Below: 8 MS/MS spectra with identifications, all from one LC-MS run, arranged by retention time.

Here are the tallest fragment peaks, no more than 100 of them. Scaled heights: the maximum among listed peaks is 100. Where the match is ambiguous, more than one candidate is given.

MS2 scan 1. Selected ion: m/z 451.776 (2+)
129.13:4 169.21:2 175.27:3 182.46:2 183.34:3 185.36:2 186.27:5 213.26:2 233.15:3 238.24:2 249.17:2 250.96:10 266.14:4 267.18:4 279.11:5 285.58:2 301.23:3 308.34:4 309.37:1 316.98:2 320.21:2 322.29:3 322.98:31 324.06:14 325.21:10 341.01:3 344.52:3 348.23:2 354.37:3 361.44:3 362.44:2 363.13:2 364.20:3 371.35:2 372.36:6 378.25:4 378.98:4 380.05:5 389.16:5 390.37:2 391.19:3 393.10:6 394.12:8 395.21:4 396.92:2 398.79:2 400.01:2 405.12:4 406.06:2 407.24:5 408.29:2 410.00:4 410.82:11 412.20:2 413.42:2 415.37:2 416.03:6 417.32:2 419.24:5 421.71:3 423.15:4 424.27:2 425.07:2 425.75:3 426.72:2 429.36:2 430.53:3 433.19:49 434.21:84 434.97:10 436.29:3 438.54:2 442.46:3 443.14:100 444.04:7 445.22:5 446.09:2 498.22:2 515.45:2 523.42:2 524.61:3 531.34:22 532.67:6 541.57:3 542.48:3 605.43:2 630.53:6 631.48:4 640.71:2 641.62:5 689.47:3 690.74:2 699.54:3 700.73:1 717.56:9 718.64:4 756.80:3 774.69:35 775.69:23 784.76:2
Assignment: KGSVGIVSR 0.99
Chemical formula: C38H71N13O12 | Bonds covered: 8 of 8
Annotated peaks: prec-H2O++ = 443.14, y8 = 774.69, y8 iso1 = 775.69, y5 = 531.34, y7 = 717.56, b4 = 372.36, y6 = 630.53, b7 = 641.62, b2 = 186.27, y7 iso1 = 718.64, y3 = 361.44, b4-H2O = 354.37, y1 = 175.27, y7-H2O = 699.54, b5 = 429.36, y7-H2O iso1 = 700.73

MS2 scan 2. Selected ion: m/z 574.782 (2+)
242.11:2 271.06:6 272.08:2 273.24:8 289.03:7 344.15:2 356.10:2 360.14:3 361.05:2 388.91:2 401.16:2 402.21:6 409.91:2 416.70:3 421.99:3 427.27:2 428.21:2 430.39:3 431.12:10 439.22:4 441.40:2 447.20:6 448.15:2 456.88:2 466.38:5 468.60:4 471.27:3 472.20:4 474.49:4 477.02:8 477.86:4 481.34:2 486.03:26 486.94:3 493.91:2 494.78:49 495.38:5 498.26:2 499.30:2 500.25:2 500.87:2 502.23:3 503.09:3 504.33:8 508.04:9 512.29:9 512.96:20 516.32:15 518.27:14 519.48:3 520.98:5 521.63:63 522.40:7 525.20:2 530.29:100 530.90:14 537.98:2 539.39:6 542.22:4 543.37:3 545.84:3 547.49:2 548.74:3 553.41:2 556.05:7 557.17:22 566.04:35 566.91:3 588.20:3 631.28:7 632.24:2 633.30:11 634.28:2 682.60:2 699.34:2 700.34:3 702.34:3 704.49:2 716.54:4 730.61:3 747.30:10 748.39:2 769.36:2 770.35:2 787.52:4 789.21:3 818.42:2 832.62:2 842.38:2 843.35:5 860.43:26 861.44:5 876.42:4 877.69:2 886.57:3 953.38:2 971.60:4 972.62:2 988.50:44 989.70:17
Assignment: SGKSSADNLQAA 0.99
Chemical formula: C45H77N15O20 | Bonds covered: 9 of 11
Annotated peaks: b11++ = 530.29, b10++ = 494.78, b10 = 988.50, prec-H2O++ = 566.04, b9 = 860.43, b10 iso1 = 989.70, y5 = 516.32, b6 = 518.27, b7 = 633.30, b8 = 747.30, b3 = 273.24, y6 = 631.28, y4 = 402.21, b5 = 447.20, b9 iso1 = 861.44, y9 = 876.42, y7 = 702.34, b4 = 360.14, b9-H2O = 842.38, b8 iso1 = 748.39, y5-H2O = 498.26, b7 iso1 = 634.28, b5 iso1 = 448.15, y6 iso1 = 632.24

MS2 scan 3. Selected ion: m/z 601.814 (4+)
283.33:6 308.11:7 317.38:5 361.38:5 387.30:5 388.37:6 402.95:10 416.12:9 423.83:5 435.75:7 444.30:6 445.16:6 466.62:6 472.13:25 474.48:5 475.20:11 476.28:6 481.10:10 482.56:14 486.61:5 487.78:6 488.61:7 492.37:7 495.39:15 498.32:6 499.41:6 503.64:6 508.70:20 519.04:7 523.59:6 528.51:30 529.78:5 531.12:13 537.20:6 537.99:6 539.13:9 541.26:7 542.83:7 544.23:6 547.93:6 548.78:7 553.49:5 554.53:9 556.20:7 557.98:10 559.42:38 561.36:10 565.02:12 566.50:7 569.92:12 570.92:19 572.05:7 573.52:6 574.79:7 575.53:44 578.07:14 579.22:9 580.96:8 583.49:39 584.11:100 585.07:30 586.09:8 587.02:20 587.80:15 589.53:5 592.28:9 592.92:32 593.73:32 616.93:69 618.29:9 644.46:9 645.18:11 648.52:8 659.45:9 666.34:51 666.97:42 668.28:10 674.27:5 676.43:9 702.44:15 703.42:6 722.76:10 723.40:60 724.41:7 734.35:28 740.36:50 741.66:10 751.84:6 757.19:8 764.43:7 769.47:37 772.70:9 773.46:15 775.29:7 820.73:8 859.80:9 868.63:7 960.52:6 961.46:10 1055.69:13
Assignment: VSISKENTTIVDGAGQKSDIEGR 0.99
Chemical formula: C99H170N30O39 | Bonds covered: 10 of 22
Annotated peaks: y12++ = 616.93, y13++ = 666.34, y21+++ or b7-H2O = 740.36, y11++ = 559.42, y22+++ = 769.47, b11++ = 587.02, y9++ = 495.39, y15++ = 773.46, y14+++ = 482.56, b11-H2O++ = 578.07, y14++ = 722.76, b9++ = 481.10, y7++ = 402.95, y6 = 676.43, b6 or b12++ = 644.46, b5-NH3 = 498.32, b9 = 960.52, b4 = 387.30

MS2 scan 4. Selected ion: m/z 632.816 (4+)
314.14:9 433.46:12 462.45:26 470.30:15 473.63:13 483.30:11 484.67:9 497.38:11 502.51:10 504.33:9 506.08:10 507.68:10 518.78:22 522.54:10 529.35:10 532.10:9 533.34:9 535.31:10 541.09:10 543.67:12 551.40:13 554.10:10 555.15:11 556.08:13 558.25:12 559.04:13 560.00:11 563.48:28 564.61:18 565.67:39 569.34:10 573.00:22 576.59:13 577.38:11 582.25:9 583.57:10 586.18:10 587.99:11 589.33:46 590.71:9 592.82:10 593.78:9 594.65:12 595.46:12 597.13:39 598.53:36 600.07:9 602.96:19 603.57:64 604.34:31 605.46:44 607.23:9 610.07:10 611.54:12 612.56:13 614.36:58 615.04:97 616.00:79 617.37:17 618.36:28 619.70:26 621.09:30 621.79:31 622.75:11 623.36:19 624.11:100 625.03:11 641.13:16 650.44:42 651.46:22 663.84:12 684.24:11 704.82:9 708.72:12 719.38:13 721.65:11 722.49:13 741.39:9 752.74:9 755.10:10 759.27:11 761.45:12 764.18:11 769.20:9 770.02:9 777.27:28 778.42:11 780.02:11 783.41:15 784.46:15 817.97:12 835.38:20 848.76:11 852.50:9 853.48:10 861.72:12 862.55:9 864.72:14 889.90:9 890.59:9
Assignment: AM[Oxidation]DRIFILHADHEQNASTSTVR 0.95
Chemical formula: C106H170N34O36S | Bonds covered: 6 of 21
Annotated peaks: b5 or b15+++ = 603.57, y6 = 650.44, b14+++ = 565.67, y5 = 563.48, y14++ = 777.27, y4 = 462.45, y6 iso1 = 651.46, y13++ = 708.72

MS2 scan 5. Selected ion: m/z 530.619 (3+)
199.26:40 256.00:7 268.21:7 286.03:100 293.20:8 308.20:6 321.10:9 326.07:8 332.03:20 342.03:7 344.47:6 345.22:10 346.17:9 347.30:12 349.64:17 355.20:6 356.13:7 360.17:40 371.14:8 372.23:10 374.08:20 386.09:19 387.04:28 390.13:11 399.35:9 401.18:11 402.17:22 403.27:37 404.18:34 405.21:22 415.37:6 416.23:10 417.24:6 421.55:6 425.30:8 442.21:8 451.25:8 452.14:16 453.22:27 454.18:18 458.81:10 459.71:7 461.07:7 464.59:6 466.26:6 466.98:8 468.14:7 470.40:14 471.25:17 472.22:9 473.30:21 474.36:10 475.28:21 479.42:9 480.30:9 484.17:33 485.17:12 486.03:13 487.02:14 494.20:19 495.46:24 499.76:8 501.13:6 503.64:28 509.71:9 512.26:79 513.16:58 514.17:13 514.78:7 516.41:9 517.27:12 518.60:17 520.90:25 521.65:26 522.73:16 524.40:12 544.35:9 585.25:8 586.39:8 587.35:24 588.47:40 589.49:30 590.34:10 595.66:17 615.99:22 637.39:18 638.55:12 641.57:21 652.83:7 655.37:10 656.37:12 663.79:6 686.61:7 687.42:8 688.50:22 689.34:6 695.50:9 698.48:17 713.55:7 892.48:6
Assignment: AGSANPSPPIGPALGQR 0.99
Chemical formula: C68H112N22O22 | Bonds covered: 8 of 16
Annotated peaks: y3 = 360.17, y10++ = 503.64, b14++ = 615.99, y4 = 473.30, b11++ = 475.28, y6 = 641.57, y12++ = 595.66, y7 = 698.48, b5 = 401.18, b9++ = 390.13, y5 = 544.35, b7 = 585.25, b10 = 892.48

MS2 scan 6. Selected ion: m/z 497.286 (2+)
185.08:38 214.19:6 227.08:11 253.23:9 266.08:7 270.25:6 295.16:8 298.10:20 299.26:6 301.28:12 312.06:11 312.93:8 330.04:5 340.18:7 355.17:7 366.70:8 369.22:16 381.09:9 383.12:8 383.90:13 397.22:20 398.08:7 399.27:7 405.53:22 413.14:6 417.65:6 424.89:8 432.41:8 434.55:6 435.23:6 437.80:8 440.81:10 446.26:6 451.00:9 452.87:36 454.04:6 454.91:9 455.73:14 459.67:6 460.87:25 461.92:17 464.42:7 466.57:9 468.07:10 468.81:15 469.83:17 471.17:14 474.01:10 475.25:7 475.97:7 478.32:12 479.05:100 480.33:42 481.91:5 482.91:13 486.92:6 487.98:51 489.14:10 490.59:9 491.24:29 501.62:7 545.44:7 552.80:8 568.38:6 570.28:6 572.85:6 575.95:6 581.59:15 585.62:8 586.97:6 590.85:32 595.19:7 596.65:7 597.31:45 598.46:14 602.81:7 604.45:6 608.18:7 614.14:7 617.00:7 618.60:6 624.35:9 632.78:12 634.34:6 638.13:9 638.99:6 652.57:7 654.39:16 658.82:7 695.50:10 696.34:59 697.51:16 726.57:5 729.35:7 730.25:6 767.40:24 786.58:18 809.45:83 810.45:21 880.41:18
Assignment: IALVEAYSK 0.98
Chemical formula: C46H76N10O14 | Bonds covered: 4 of 8
Annotated peaks: y7 = 809.45, y6 = 696.34, prec-H2O++ = 487.98, y5 or b6 = 597.31, b2 = 185.08, y7 iso1 = 810.45, b4 or y3 = 397.22, b3 = 298.10, y8 = 880.41, y6 iso1 = 697.51, y8++ = 440.81, y4 = 468.07, a3 = 270.25

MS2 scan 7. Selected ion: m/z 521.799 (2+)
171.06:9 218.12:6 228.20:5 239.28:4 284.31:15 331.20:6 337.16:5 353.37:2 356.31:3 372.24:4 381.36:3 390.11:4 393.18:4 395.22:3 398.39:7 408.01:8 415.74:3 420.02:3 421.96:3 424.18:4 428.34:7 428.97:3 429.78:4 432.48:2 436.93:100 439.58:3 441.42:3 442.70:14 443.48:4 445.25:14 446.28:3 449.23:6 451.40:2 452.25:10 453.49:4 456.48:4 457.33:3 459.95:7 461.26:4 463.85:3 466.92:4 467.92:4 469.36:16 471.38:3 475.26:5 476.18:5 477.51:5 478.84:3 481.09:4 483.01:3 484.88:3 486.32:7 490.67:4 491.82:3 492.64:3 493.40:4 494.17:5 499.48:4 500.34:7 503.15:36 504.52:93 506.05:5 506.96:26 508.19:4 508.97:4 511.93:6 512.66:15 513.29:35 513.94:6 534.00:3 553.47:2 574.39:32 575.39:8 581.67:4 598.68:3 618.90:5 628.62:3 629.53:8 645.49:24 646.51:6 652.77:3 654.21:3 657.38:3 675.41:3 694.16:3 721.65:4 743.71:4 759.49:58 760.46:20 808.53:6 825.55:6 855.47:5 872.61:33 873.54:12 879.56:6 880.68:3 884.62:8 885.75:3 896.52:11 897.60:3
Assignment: GILNAENLAK 0.99
Chemical formula: C45H79N13O15 | Bonds covered: 7 of 9
Annotated peaks: y8++ = 436.93, y7 = 759.49, y8 = 872.61, y5 = 574.39, y6 = 645.49, y7 iso1 = 760.46, b5 = 469.36, prec-H2O++ = 512.66, b3 = 284.31, y4 = 445.25, y8 iso1 = 873.54, b9 = 896.52, b5-NH3 = 452.25, b2 = 171.06, y5 iso1 = 575.39, b4 = 398.39, b9-NH3 = 879.56, b8-NH3 = 808.53, b8 = 825.55, y6 iso1 = 646.51, b9 iso1 = 897.60, b9-NH3 iso1 = 880.68, y4 iso1 = 446.28, b4-NH3 = 381.36, b5-H2O = 451.40

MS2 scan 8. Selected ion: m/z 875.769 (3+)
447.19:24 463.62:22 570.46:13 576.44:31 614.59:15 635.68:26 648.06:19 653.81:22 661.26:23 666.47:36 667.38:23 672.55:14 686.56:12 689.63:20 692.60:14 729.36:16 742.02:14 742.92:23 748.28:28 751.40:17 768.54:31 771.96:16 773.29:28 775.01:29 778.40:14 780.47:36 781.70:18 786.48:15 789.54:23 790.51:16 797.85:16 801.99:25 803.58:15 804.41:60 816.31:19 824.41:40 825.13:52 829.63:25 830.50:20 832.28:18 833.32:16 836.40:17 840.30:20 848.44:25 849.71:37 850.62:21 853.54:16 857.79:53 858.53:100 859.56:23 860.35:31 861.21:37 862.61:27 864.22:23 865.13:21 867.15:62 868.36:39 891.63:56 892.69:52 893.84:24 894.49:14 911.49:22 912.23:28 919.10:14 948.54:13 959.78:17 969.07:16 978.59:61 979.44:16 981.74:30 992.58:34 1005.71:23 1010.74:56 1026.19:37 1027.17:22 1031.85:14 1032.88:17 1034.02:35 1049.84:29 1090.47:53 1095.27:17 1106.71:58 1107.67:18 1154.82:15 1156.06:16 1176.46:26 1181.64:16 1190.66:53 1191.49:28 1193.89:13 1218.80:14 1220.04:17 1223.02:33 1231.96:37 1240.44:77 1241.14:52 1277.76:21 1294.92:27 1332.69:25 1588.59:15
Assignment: VAEELTFGKENITSGASSDIEQATK 0.99
Chemical formula: C111H181N29O44 | Bonds covered: 10 of 24
Annotated peaks: b24++ = 1240.44, y9 = 978.59, y7 = 804.41, y11 = 1106.71, y8 = 891.63, b21++ = 1090.47, b16++ = 824.41, b12++ = 666.47, y5 = 576.44, y13 = 1294.92, y4 = 447.19, b18++ = 911.49, y6 = 689.63, y13++ = 648.06, y11 iso1 = 1107.67, y9 iso1 = 979.44, b19++ = 969.07, y7-H2O = 786.48, b11 = 1218.80

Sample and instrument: Peptides were generated by digestion with trypsin. Instrument for these spectra: LTQ Orbitrap Elite. MS2 resolution: low (0.5 m/z tolerance).